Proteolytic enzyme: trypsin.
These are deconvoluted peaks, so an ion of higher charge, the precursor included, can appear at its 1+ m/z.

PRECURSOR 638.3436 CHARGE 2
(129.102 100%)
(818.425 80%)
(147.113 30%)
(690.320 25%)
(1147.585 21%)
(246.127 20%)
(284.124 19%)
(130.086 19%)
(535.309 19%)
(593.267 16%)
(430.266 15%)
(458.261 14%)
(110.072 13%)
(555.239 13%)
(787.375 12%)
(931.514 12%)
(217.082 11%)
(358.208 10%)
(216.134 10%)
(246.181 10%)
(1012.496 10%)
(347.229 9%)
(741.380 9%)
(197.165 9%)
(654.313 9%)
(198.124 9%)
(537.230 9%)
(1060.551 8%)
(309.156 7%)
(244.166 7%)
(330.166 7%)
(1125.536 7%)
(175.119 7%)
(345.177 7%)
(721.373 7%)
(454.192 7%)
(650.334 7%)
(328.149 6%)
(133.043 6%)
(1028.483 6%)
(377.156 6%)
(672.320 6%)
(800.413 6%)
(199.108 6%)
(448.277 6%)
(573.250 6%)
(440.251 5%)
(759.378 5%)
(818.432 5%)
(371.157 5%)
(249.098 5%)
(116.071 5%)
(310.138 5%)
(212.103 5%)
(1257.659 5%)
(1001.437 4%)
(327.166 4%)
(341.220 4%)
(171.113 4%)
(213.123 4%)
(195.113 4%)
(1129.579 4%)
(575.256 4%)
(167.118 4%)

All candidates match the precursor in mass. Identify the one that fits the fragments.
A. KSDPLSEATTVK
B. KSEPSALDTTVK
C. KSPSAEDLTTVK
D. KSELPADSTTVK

Candidate D. b and y ions that find a matching peak: 8 for A, 10 for B, 8 for C and 16 for D.

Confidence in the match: 0.99
Matched peaks:
* 129.102 = y(1)-H2O
* 818.425 = y(8)
* 147.113 = y(1)
* 1147.585 = y(11)
* 284.124 = int PAD
* 130.086 = y(1)-NH3
* 535.309 = y(5)
* 430.266 = y(4)-H2O
* 458.261 = b(4)
* 931.514 = y(9)
* 217.082 = int SE
* 216.134 = b(2)
* 246.181 = y(2)
* 1012.496 = b(10)-H2O
* 347.229 = y(3)
* 741.380 = b(7)
* 198.124 = b(2)-H2O
* 1060.551 = y(10)
* 330.166 = int SEL
* 345.177 = b(3)
* 721.373 = y(7)
* 650.334 = y(6)
* 328.149 = b(3)-NH3
* 800.413 = y(8)-H2O
* 199.108 = b(2)-NH3
* 448.277 = y(4)
* 573.250 = int PADSTT
* 440.251 = b(4)-H2O
* 371.157 = int PADS
* 327.166 = b(3)-H2O
* 1129.579 = b(11)